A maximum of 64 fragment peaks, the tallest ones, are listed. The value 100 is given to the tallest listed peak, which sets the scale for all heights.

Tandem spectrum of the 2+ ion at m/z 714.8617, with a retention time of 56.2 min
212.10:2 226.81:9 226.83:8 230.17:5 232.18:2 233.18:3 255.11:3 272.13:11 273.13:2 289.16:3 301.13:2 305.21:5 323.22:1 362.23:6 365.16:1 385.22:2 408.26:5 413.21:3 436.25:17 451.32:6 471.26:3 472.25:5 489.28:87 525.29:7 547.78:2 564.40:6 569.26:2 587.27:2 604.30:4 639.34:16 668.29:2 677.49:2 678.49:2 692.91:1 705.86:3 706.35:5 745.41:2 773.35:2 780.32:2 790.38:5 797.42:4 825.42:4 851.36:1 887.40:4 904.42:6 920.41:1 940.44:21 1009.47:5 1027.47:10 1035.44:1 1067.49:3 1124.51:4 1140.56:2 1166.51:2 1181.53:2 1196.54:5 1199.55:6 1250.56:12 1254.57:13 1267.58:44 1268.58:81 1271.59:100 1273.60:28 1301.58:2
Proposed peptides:
#1 (tmtpro)-GYNWDSINR: almost certain
Monoisotopic mass: 1427.7118 Da; Cleavages seen: 7 of 8; Observed mass: 1427.709 Da; Order taken from the database: N8-R9
Fragment assignments:
272.13,y2-17
289.16,y2
305.21,intact tag
362.23,b1
385.22,y3-17
471.26,y4-18
472.25,y4-17
489.28,y4
525.29,b2
587.27,y5-17
604.30,y5
639.34,b3
705.86,prec-18(2+)
706.35,prec-17(2+)
773.35,y6-17
790.38,y6
797.42,a4
825.42,b4
887.40,y7-17
904.42,y7
940.44,b5
1009.47,b6-18
1027.47,b6
1067.49,y8
1140.56,b7

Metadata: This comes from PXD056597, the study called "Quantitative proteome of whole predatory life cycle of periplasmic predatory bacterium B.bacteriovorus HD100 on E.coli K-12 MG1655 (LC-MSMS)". The analysed material came from Bdellovibrio bacteriovorus HD100. Experimental condition: strain: HD100 and K-12 MG1655; material: cell pellet; genotype: wild type; medium: Ca/HEPES buffer. Peptides were produced with trypsin as the protease. The mass spectrometer was Orbitrap Fusion Lumos.